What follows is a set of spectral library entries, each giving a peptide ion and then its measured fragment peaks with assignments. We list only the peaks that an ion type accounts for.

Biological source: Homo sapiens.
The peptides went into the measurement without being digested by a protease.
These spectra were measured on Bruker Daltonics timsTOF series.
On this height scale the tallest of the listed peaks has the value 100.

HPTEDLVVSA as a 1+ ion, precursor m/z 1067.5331
'375.215': 2 [y4]
'443.176': 3 [internal-PTED]
'459.207': 7 [internal-TEDL]
'465.199': 4 [b4]
'556.260': 6 [internal-PTEDL]
'580.244': 8 [b5]
'655.326': 7 [internal-PTEDLV]
'693.320': 14 [b6]
'764.390': 9 [a7]
'774.360': 6 [b7-H2O]
'792.382': 41 [b7]
'833.421': 2 [y8]
'873.444': 7 [b8-H2O]
'891.454': 27 [b8]
'930.456': 11 [y9]
'960.482': 6 [b9-H2O]
'978.483': 13 [b9]
'1049.523': 100 [p-H2O]
ID confidence: 99%

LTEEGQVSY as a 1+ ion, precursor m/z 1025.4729
'444.164': 16 [internal-EEGQ]
'473.228': 17 [b4]
'478.217': 8 [y4-H2O]
'496.232': 10 [y4]
'512.228': 18 [b5-H2O]
'640.272': 39 [b6-H2O]
'658.301': 100 [b6]
'729.372': 26 [a7]
'739.356': 75 [b7-H2O]
'740.330': 13 [b7-NH3]
'757.365': 81 [b7]
'811.342': 20 [y7]
'826.383': 23 [b8-H2O]
'844.402': 46 [b8]
'1007.468': 11 [p-H2O]
'1008.451': 32 [p-NH3]
ID confidence: 99%

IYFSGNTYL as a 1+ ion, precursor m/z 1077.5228
'277.146': 18 [b2]
'360.141': 15 [internal-SGNT]
'424.208': 8 [b3]
'436.178': 10 [internal-GNTY]
'550.262': 8 [b5-H2O]
'636.273': 8 [y6-H2O]
'637.277': 34 [y6-NH3]
'654.300': 47 [y6]
'665.291': 16 [b6-NH3]
'682.311': 34 [b6]
'755.366': 10 [a7]
'765.354': 70 [b7-H2O]
'766.345': 28 [b7-NH3]
'783.361': 100 [b7]
'801.372': 65 [y7]
'928.412': 23 [b8-H2O]
'929.404': 46 [b8-NH3]
'947.430': 13 [y8-NH3]
'964.430': 16 [y8]
'1059.513': 27 [p-H2O]
ID confidence: 98%